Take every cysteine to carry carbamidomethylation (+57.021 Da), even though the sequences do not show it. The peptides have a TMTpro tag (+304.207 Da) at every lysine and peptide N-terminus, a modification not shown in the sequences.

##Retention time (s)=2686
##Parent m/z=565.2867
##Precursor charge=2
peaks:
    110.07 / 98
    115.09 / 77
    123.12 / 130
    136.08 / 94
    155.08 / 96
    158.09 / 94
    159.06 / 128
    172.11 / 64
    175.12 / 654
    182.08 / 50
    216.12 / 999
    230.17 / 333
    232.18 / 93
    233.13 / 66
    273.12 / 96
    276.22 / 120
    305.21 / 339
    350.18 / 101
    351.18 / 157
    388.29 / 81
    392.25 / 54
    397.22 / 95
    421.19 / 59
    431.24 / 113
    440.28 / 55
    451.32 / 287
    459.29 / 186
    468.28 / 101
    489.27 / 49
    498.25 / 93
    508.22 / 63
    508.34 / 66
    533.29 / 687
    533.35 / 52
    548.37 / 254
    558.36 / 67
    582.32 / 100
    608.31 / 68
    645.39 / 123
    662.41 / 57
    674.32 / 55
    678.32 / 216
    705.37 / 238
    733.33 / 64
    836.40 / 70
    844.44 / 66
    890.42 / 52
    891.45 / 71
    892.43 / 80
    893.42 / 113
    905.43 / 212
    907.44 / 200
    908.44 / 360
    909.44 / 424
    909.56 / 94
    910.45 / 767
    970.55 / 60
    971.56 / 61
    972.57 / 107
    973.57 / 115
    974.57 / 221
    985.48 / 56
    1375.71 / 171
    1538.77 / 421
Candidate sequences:
* M(ox)GLSMDR, 90%
Modified residues: oxidation on M1 | Formula: C39[13C]7H81N11[15N]2O15S2 | Calculated mass: 1128.5592 Da | Precursor mass error: -0.3 ppm | Matched intensity: 23% | Bonds covered: 4 of 6 | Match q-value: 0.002 | Order taken from the database: G2-L3, M5-D6
Annotation:
prec-CH4SO^2+ 533.29
y(1) 175.12
intact tag 305.21
y(6) 678.32
b(4)-CH4SO 645.39
y(2)-NH3 273.12
y(1)-NH3 158.09
b(6)-CH4SO 891.45
b(3)-CH4SO 558.36
y(4) 508.22
y(3) 421.19

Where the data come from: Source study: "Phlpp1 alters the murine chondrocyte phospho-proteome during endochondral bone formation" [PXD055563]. Species sampled: Mus musculus. Sample details: material: chondrocytes; extract: total protein (unenriched); fraction: 11. Protease: trypsin. Mass spectrometer used: Orbitrap Fusion Lumos.